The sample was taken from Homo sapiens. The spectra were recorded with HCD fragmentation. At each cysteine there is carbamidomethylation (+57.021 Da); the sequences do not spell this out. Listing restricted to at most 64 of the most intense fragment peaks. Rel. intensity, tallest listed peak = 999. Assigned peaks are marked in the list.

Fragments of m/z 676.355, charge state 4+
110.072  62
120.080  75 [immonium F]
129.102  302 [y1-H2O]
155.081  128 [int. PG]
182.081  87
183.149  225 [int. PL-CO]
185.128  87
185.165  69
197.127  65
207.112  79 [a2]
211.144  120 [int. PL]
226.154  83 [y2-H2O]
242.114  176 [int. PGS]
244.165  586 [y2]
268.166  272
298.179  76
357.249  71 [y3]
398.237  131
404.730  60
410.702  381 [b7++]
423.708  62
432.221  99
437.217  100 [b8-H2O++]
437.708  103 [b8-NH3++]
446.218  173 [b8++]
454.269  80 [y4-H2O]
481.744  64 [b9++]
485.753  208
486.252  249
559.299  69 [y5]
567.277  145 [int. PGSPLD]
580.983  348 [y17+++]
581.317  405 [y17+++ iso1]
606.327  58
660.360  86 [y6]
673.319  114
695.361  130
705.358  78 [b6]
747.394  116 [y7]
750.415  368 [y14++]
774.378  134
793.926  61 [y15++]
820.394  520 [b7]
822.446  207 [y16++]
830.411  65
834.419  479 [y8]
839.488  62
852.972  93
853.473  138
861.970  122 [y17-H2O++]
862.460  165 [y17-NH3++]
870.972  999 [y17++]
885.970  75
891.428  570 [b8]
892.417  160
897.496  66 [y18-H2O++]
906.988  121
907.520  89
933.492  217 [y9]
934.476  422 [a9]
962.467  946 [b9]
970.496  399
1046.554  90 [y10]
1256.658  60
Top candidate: SFRVSQDAAPGSPLDKLVSSTSDLPK, probability 0.99
Elemental formula: C117H192N32O41 | Order not shown by the fragments: S1-Q6, P13-K16, S22-D23, P25-K26